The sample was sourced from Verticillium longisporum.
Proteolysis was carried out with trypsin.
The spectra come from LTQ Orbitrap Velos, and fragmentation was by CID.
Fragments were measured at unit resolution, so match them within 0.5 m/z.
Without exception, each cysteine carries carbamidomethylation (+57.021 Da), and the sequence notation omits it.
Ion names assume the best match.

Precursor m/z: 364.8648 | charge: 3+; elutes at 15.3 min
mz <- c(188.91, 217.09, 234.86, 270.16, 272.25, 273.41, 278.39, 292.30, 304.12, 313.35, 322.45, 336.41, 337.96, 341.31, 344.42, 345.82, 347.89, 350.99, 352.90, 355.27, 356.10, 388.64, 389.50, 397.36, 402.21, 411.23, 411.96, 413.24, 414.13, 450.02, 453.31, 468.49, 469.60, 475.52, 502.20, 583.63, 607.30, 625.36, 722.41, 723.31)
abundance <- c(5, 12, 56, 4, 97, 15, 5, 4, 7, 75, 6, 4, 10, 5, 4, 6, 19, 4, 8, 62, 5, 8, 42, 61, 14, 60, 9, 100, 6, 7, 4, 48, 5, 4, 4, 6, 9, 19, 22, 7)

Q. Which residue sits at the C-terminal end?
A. It is arginine (R).

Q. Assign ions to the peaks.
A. 272.25 is y2, 313.35 is b6^2+, 411.23 is b8^2+, 234.86 is y4^2+, 468.49 is y4, 722.41 is b7, 625.36 is b6, 402.21 is b8-18^2+, 607.30 is b6-18, 352.90 is b7-18^2+, 723.31 is b7 13C, 469.60 is y4 13C

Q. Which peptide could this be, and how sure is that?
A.
- VTHATDPVPR [very high, 99%]

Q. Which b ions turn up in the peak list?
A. b6, b7 and b8.

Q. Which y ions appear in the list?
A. y2 and y4.

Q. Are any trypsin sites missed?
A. It has none.

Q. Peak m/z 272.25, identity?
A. m/z 272.25 = y2; the last 2 residues (PR), charge 1+.